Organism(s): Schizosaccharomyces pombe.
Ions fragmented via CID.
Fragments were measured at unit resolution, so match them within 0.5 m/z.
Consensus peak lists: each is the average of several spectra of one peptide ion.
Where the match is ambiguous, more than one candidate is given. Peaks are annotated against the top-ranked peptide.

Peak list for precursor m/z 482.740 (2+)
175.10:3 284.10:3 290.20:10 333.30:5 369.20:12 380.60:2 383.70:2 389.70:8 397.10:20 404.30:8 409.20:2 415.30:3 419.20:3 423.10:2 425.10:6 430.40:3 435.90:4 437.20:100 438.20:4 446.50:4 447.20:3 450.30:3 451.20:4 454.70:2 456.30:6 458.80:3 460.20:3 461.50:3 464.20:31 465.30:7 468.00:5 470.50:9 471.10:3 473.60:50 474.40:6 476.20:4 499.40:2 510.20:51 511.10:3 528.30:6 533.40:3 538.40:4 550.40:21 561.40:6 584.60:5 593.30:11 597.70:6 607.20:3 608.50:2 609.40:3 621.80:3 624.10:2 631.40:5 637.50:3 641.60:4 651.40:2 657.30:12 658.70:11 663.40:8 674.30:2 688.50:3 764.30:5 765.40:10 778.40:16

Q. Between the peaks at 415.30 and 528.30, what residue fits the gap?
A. The residue matching the gap of 113.00 is leucine or isoleucine (L/I), residue mass 113.08.

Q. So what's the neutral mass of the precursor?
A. 963.465 Da = 2 × (m/z − 1.00728).

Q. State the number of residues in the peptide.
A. It has 8 residues.

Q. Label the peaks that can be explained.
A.
  175.10 y1
  284.10 b3-H2O
  290.20 y2
  397.10 b4-H2O
  415.30 b4
  419.20 y3-H2O
  437.20 y3
  438.20 y3 13C
  473.60 prec-H2O(2+)
  510.20 b5-H2O
  511.10 b5-H2O 13C
  528.30 b5
  550.40 y4
  657.30 b6-H2O
  663.40 y5
  778.40 y6

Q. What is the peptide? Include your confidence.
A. EGDLIFDR
Confidence: confident, 99%